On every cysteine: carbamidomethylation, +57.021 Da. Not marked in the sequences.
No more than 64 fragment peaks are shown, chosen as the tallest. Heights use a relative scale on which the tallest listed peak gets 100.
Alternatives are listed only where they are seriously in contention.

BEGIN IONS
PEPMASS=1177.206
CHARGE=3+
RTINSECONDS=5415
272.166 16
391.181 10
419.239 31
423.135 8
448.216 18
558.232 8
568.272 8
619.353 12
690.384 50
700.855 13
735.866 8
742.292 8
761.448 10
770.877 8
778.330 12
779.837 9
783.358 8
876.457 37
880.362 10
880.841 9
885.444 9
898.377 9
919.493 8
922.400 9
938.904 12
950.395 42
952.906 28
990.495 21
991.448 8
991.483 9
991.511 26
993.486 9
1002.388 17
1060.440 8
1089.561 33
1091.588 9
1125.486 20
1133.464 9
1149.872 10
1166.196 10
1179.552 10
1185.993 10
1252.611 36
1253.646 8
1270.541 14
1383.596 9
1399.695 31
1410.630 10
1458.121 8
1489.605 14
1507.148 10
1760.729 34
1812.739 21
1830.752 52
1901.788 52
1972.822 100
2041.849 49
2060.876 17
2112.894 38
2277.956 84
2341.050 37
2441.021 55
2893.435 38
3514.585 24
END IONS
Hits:
* AFYLDTYHNPWM(+15.99)M(+15.99)GAAASAFYVNDAATVFPR | 0.99
Modified residues: oxidation on M12 and oxidation on M13; Chemical formula: C163H225N39O46S2; Calculated monoisotopic mass: 3528.5907 Da; Matched intensity: 59%; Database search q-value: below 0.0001; Neutral mass: 3528.596 Da
Explained peaks: 272.166: y2, 419.239: y3, 423.135: internal M(+15.99)M(+15.99)GA, 619.353: y5, 690.384: y6, 735.866: y13(2+), 770.877: y14-NH3(2+), 778.330: b12(2+), 876.457: y8, 880.362: b14(2+), 990.495: y9, 1089.561: y10, 1125.486: b9, 1252.611: y11, 1270.541: b22(2+), 1399.695: y12, 1812.739: b15-H2O, 1830.752: b15, 1901.788: b16, 1972.822: b17, 2041.849: b18-H2O, 2112.894: b19-H2O, 2277.956: b20, 2441.021: b21

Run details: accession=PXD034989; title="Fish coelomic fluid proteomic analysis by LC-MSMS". Enzymatic digestion was performed using trypsin. Spectra were acquired on timsTOF Pro.